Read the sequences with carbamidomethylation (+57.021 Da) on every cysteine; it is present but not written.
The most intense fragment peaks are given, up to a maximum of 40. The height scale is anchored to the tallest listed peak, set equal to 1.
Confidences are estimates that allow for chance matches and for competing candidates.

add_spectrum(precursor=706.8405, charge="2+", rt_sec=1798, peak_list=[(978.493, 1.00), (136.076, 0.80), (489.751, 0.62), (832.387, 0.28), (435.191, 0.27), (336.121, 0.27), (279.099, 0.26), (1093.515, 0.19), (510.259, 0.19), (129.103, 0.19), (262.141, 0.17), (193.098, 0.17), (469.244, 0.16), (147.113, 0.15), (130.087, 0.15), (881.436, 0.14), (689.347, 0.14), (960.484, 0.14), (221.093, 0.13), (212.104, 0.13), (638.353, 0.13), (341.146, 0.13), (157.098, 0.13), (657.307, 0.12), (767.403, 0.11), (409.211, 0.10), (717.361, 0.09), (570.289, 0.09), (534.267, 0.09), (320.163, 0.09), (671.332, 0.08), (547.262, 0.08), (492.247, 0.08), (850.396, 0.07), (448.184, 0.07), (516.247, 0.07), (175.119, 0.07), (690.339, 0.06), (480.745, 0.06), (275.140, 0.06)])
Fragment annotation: y1 +K (147.113), y2 +D (262.141), y3 +F (409.211), y4 +T (510.259), y5 +K (638.353), y6 +E (767.403), y7 +N (881.436), y8 +P (978.493), y8++ (489.751), y9 +D (1093.515), y9++ (547.262), y11++ +GY (657.307), b2 +VG (157.098), b3 +Y (320.163), b4 +D (435.191), y1-NH3 (130.087), y4-H2O (492.247), y8-H2O (960.484), y8-H2O++ (480.745), a2 (129.103), int GY-CO (193.098), int PN (212.104), int GY (221.093), int YD (279.099), int GYD (336.121), int PNE (341.146), int PNEK (469.244), int PNEKT (570.289), int PNEKTF (717.361), Imm-Y (136.076)
Top candidate: VGYDPNEKTFDK (prob. 99%)
Mods: none; Calculated monoisotopic mass: 1411.6620 Da; Source protein: Propionyl-CoA carboxylase alpha chain, mitochondrial (PCCA, P05165); Protein's organism: Homo sapiens; Residues the ladder does not order: none

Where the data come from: Taxonomy: Homo sapiens. MS2 fragmentation method: HCD.